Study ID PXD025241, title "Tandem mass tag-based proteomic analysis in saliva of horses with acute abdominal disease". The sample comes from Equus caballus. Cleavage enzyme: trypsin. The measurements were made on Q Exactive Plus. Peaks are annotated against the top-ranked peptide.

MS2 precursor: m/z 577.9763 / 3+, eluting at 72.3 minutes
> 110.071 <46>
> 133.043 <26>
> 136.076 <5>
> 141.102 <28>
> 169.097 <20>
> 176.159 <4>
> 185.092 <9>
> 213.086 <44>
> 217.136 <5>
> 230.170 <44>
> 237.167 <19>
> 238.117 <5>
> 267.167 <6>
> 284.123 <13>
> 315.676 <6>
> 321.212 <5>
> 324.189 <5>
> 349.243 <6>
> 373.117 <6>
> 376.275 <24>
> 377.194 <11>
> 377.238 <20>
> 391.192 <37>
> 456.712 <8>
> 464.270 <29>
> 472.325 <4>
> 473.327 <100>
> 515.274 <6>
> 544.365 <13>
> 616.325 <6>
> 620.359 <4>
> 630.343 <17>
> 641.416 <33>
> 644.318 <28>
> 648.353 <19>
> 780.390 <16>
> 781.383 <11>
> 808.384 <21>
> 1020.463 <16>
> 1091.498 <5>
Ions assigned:
* 376.28 = y1
* 473.33 = y2
* 237.17 = y2(2+)
* 544.37 = y3
* 641.42 = y4
* 321.21 = y4(2+)
* 377.24 = b1
* 464.27 = b2
* 648.35 = b4
* 808.38 = b5
* 1020.46 = b7
* 1091.50 = b8
* 630.34 = b4-H2O
* 349.24 = a1
* 620.36 = a4
* 780.39 = a5
* 141.10 = internal AP-CO
* 169.10 = internal AP
* 185.09 = internal SP
* 213.09 = internal PD
* 284.12 = internal PDA
* 373.12 = internal C(+57.02)PD
* 133.04 = imm C(cam)
* 230.17 = cleaved tag
Peptide call: (+229.16)-FSPSC(+57.02)PDAPAPK(+229.16)
Probability: 99%
Modifications: a TMT 6/10/11-plex tag on the N-terminus, carbamidomethylation on C5 and a TMT 6/10/11-plex tag on K12; Matched intensity: 74%